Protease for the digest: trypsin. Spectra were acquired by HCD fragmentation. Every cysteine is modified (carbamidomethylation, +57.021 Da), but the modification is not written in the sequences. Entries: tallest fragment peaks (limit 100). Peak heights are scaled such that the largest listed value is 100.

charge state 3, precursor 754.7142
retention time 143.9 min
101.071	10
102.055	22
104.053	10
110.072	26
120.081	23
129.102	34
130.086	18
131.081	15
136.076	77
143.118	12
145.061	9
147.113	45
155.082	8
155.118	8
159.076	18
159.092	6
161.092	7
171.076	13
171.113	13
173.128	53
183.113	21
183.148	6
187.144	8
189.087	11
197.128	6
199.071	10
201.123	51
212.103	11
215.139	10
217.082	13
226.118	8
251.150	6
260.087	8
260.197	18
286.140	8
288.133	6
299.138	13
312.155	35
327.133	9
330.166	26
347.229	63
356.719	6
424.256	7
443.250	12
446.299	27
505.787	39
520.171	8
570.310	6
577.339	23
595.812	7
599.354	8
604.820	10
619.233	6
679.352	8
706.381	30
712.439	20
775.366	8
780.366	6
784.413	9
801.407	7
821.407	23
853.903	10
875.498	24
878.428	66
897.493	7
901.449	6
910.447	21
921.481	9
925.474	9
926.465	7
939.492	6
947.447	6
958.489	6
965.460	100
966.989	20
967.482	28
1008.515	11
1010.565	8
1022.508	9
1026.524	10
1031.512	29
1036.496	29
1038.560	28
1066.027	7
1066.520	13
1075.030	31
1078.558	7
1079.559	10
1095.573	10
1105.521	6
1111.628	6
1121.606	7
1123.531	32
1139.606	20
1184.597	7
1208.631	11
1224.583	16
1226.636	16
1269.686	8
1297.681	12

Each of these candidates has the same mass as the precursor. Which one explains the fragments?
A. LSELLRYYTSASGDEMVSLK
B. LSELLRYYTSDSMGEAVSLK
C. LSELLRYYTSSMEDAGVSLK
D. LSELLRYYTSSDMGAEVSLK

A, which is LSELLRYYTSASGDEMVSLK.

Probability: 0.99
Identified fragments:
imm E	102.055
imm M	104.053
y1-H2O	129.102
y1-NH3	130.086
int(SA-CO)	131.081
imm Y	136.076
int(SG)	145.061
y1	147.113
int(SA)	159.076
int(TS-CO)	161.092
int(TS-H2O)	171.076
a2	173.128
b2-H2O	183.113
int(TS)	189.087
int(SE-H2O)	199.071
b2	201.123
y4-NH3 2+	215.139
int(SE)	217.082
int(SGD)	260.087
y2	260.197
int(YY-CO)	299.138
b3-H2O	312.155
int(YY)	327.133
b3	330.166
y3	347.229
b6 2+	356.719
b4	443.250
y4	446.299
b9 2+	570.310
y5	577.339
b10-H2O 2+	604.820
y6	706.381
b6	712.439
y7	821.407
y15 2+	853.903
b7	875.498
y8	878.428
y16-H2O 2+	901.449
y16 2+	910.447
y9-H2O	947.447
y9	965.460
y17 2+	966.989
a8	1010.565
y18-H2O 2+	1022.508
y18 2+	1031.512
y10	1036.496
b8	1038.560
y19-H2O 2+	1066.027
y19-NH3 2+	1066.520
y19 2+	1075.030
y11-H2O	1105.521
b9-H2O	1121.606
y11	1123.531
b9	1139.606
b10-H2O	1208.631
y12	1224.583
b10	1226.636
a11	1269.686
b11	1297.681